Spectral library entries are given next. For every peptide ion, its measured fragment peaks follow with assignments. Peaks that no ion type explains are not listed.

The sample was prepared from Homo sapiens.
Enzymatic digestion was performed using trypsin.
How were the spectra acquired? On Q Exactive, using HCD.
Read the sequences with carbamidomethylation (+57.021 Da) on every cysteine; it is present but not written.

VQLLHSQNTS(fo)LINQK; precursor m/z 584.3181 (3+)
101.071: 18 [imm. Q], 110.071: 73 [imm. H],
129.102: 59 [y1-H2O], 130.086: 15 [y1-NH3],
147.113: 30 [y1], 200.139: 12 [a2],
211.108: 46 [b2-NH3], 214.155: 9 [int QL-CO],
216.098: 11 [int SQ], 225.098: 17 [int HS],
228.134: 100 [b2], 242.149: 11 [int QL],
243.108: 17 [int QN], 251.150: 25 [int LH],
257.160: 17 [y2-H2O], 258.145: 36 [y2-NH3],
275.171: 21 [y2], 341.218: 18 [b3],
364.234: 37 [int LLH], 372.187: 27 [y3-NH3],
389.214: 72 [y3], 451.265: 8 [int LLHS],
467.200: 7 [int HSQN], 485.271: 7 [y4-NH3],
502.298: 33 [y4], 591.360: 7 [b5],
615.381: 19 [y5], 640.322: 21 [y11-H2O++],
640.818: 23 [y11-NH3++], 649.328: 64 [y11++],
696.864: 7 [y12-H2O++], 697.362: 7 [y12-NH3++],
705.870: 15 [y12++], 712.398: 11 [y6-H2O],
730.409: 33 [y6], 753.408: 12 [y13-H2O++],
753.901: 12 [y13-NH3++], 762.411: 26 [y13++],
806.449: 8 [b7], 817.436: 22 [y14-H2O++],
817.929: 45 [y14-NH3++], 826.436: 8 [y14++],
831.456: 18 [y7], 920.494: 9 [b8],
928.475: 8 [y8-NH3], 945.500: 26 [y8],
1056.533: 13 [y9-NH3], 1073.555: 14 [y9],
1142.581: 8 [y10-H2O], 1143.564: 19 [y10-NH3],
1160.589: 57 [y10], 1297.649: 13 [y11]
Est. probability: 0.90

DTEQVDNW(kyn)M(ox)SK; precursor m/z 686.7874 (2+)
101.071: 11 [imm. Q], 102.055: 36 [imm. E],
129.102: 36 [y1-H2O], 130.086: 13 [y1-NH3],
147.112: 25 [y1], 189.087: 50 [a2],
199.071: 64 [b2-H2O], 203.102: 5 [int TE-CO],
213.086: 8 [int TE-H2O], 216.134: 5 [y2-H2O],
217.082: 41 [b2], 231.097: 7 [int TE],
234.145: 21 [y2], 240.097: 48 [int EQ-H2O],
258.108: 35 [int EQ], 317.183: 7 [y3-CH4SO],
328.113: 55 [b3-H2O], 346.124: 17 [b3],
359.156: 5 [int TEQ], 381.179: 27 [y3],
420.150: 8 [int DNW(kyn)], 456.171: 15 [b4-H2O],
474.182: 25 [b4], 505.223: 13 [y8-H2O++],
554.227: 13 [y4-NH3], 567.186: 5 [int DNW(kyn)M(ox)],
571.253: 15 [y4], 573.250: 7 [b5],
621.297: 17 [y5-CH4SO], 668.270: 6 [y5-NH3],
736.324: 51 [y6-CH4SO], 782.311: 10 [y6-H2O],
783.297: 15 [y6-NH3], 800.322: 100 [y6],
835.392: 44 [y7-CH4SO], 882.368: 5 [y7-NH3],
899.390: 74 [y7], 963.451: 13 [y8-CH4SO],
1009.441: 6 [y8-H2O], 1010.422: 27 [y8-NH3],
1027.448: 23 [y8], 1092.493: 9 [y9-CH4SO],
1138.483: 6 [y9-H2O], 1156.487: 9 [y9]
Est. probability: 0.90